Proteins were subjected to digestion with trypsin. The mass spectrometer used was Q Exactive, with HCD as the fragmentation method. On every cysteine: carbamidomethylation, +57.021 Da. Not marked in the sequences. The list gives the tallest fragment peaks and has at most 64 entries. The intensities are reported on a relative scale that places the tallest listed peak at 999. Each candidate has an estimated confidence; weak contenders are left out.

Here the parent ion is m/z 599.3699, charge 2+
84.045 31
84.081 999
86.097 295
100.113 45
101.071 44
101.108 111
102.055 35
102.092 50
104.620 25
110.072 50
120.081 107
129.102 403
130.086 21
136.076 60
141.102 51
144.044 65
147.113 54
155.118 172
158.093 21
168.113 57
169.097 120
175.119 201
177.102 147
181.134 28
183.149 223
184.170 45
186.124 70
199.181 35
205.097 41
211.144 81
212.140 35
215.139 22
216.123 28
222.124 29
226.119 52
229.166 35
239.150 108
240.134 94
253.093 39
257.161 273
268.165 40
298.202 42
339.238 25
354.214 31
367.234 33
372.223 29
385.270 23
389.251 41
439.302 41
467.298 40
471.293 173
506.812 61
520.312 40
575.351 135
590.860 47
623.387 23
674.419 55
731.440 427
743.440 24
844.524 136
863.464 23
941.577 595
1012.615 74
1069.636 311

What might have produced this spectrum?
KGAPIGVSVTLR
Reliability: near certain, 99%
Not ruled out: none found

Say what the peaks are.
imm K-NH3: 84.08
y9: 941.58
y7: 731.44
y11: 1069.64
imm L/I: 86.10
b3: 257.16
internal PI-CO: 183.15
y1: 175.12
y9^2: 471.29
y8: 844.52
y5: 575.35
b2-NH3: 169.10
a1: 101.11
b3-H2O: 239.15
b3-NH3: 240.13
internal PI: 211.14
y10: 1012.62
b2: 186.12
y10^2: 506.81
b2-H2O: 168.11
y6: 674.42
internal GAP: 226.12
parent-NH3^2: 590.86
y3: 389.25
a5: 439.30
b5: 467.30
internal PIG: 268.17
a3: 229.17
internal PIGV: 367.23
b4: 354.21
y3-NH3: 372.22
b7: 623.39
internal TL: 215.14
y1-NH3: 158.09

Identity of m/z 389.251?
m/z 389.251, ion y3, the last 3 residues (TLR), charge 1+.